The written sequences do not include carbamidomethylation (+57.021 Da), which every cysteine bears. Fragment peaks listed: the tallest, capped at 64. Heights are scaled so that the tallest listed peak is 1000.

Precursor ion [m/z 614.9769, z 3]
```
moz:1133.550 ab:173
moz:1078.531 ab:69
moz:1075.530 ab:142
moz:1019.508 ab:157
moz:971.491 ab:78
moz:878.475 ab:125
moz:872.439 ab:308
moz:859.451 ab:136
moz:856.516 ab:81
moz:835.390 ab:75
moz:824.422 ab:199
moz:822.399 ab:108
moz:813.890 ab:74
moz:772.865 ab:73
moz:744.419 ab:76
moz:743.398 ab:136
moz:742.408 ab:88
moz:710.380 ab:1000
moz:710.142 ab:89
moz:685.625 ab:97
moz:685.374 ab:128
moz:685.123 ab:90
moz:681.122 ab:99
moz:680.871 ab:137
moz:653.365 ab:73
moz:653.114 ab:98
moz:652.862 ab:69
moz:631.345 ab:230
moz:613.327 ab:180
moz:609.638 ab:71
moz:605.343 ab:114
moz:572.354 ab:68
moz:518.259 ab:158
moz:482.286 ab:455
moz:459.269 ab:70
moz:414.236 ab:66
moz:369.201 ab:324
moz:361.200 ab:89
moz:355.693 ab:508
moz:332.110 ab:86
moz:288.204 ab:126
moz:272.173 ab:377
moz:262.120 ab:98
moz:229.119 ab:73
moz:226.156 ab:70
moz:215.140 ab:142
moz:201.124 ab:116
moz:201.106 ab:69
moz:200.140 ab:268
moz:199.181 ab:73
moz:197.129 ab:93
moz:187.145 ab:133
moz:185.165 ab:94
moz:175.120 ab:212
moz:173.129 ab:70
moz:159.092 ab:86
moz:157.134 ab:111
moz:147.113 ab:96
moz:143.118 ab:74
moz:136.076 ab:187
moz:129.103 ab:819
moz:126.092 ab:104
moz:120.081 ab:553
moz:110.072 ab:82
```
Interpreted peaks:
| m/z | ion |
|---|---|
| 110.072 | immonium H |
| 120.081 | immonium F |
| 173.129 | int(SL-CO) |
| 175.120 | y1 |
| 200.140 | b2 |
| 201.124 | int(SL) |
| 262.120 | int(FN) |
| 355.693 | y6^2+ |
| 369.201 | y3 |
| 414.236 | b4 |
| 482.286 | y4 |
| 613.327 | y5 |
| 710.380 | y6 |
| 743.398 | b7 |
| 772.865 | y13^2+ |
| 813.890 | y14-NH3^2+ |
| 822.399 | y14^2+ |
| 824.422 | y7 |
| 872.439 | b8 |
| 971.491 | y8 |
| 1019.508 | b9 |
| 1133.550 | b10 |
Leading candidate: AKVDSLEEFNPMLGHR
Reliability: secure
Other contenders: none found
Chemical formula: C80H127N23O25S | Theoretical neutral mass: 1841.9094 Da | Precursor error: -0.3 ppm | Backbone bonds with an ion: 11 of 15 | Neutral mass: 1841.909 Da

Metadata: Recorded for this sample: organism: mouse cecal microbiota; treatment: 100% U-13C glucose labelling; medium: deoxygenated M9 medium with 0.3 g/L sodium thioglycolate; setting: anaerobic incubation. Enzyme: trypsin. For these measurements the instrument was Orbitrap Fusion Lumos and fragmentation was done by HCD.